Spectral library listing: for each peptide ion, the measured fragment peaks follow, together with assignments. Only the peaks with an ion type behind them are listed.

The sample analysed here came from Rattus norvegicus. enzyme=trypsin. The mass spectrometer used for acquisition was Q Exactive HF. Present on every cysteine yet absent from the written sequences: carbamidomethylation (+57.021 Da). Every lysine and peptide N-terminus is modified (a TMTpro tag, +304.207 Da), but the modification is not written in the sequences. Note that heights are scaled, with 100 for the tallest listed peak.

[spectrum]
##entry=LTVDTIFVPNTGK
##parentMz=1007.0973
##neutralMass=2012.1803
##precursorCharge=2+
     Ion m/z       height   annotation
     120.081            2        imm F
     305.214            7   intact tag
     390.303            6           a1
     418.298           18           b1
     451.320            6           y1
     501.335            1       b2-H2O
     508.341            8           y2
     519.346           11           b2
     590.419            2           a3
     600.404            2       b3-H2O
     609.389            8           y3
     618.414            7           b3
     723.431            3           y4
     733.442           25           b4
     802.473            4       y5-H2O
     803.458            4       y5-NH3
     806.494            1           a5
     816.478            5       b5-H2O
     820.484          100           y5
     834.489           22           b5
     919.555           13           y6
     929.562            9       b6-H2O
     947.573           26           b6
     998.093            3    p-H2O(2+)
    1066.625           14           y7
    1076.630            2       b7-H2O
    1094.642           44           b7
    1165.715            4           a8
    1175.698            2       b8-H2O
    1179.704            3           y8
    1193.709           32           b8
    1280.753            5           y9
    1395.779            3          y10
    1595.895            2          y12
Assignment confidence: 0.99

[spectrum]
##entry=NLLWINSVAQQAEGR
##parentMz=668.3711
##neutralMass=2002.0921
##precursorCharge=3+
     Ion m/z       height   annotation
     158.093            4       y1-NH3
     159.092           74        imm W
     175.119            9           y1
     184.072            3 internal NS-H2O
     200.103            3  internal AQ
     202.082            4  internal NS
     228.134            5  internal IN
     232.141           12           y2
     272.176            6 internal LW-CO
     283.140            3 internal NSV-H2O
     300.171            3  internal LW
     301.151            2 internal NSV
     305.215           11   intact tag
     328.162            2 internal AQQ
     361.183            4           y3
     419.258           16           b1
     432.220            9           y4
     504.347            7           a2
     532.342           47           b2
     543.252            3       y5-NH3
     560.279           11           y5
     617.431            7           a3
     645.426          100           b3
     670.328            4       y6-H2O
     671.310            5       y6-NH3
     688.338           17           y6
     742.348            3       y7-NH3
     759.375           62           y7
     803.511           11           a4
     831.505           70           b4
     858.443           18           y8
     944.590           10           b5
     945.476           23           y9
    1041.506            4      y10-H2O
    1042.493           12      y10-NH3
    1059.519           47          y10
    1127.653            7       b7-H2O
    1145.666            5           b7
    1155.575            4      y11-NH3
    1172.603           11          y11
    1341.659            2      y12-NH3
    1358.679            3          y12
Assignment confidence: 0.99

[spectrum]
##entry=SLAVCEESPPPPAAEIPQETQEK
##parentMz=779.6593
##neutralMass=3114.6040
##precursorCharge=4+
     Ion m/z       height   annotation
     305.215           18   intact tag
     355.162           24 internal PQE
     363.203            7 internal PPPA
     392.247            9           b1
     419.123            9 internal CEE
     434.238            6 internal PPPAA
     451.320           77           y1
     466.230           20 internal PPAAE
     505.331           16           b2
     531.292           10 internal PPPPAA
     562.352            7       y2-H2O
     563.283           22 internal PPPAAE
     573.308            8   y7-H2O(2+)
     576.368           65           b3
     579.315           16 internal PPAAEI
     580.363           49           y2
     675.437          100           b4
     691.395           12       y3-NH3
     708.424           24           y3
     774.424           14      y11(2+)
     809.470           34           y4
     835.467           37           b5
     938.512           22           y5
     964.509           25           b6
    1093.553           41           b7
    1145.610            8       y7-H2O
    1152.590           12           a8
    1163.626           81           y7
    1180.585           73           b8
    1259.625            9       b9-H2O
    1741.931           36          y13
    1838.988           33          y14
    1936.037           25          y15
Assignment confidence: 0.99